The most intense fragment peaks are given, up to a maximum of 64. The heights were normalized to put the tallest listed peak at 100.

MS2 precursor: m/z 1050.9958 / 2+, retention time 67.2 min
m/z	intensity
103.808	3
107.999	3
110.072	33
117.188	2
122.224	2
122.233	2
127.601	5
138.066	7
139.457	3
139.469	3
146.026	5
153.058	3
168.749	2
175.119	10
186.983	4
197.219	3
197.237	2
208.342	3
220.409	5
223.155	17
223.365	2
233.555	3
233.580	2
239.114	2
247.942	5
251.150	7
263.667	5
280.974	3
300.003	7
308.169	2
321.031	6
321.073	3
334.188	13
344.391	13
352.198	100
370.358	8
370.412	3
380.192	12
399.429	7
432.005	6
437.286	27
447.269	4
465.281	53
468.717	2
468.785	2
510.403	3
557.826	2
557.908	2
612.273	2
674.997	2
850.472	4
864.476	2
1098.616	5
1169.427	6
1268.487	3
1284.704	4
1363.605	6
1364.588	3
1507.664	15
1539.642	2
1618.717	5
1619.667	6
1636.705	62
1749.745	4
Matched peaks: 352.198 b3+ | 1636.705 y12+ | 465.281 b4+ | 110.072 Imm-H | 437.286 a4+ | 223.155 internal HI-CO | 334.188 b3-H2O+ | 175.119 y1+ | 251.150 internal HI | 1619.667 y12-NH3+ | 1169.427 y7+ | 447.269 b4-H2O+ | 1268.487 y8+ | 1539.642 y11+ | 239.114 internal TH
Peptide: ITHIPTGIVTQC(gsh)QNDR
Confidence: 35%
Other contenders: none

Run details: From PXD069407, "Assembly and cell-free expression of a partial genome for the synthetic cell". A multicistronic plasmid carrying several genes relevant to a synthetic cell, forming a partial minimal genome, was expressed in the recombinant PURE cell-free system. Conditions of this sample: material: cell-free expression reaction (PURE system); time: 16 h at 37 °C; extract: tryptic digest. Digestion of the proteins employed trypsin. Which instrument? Q Exactive.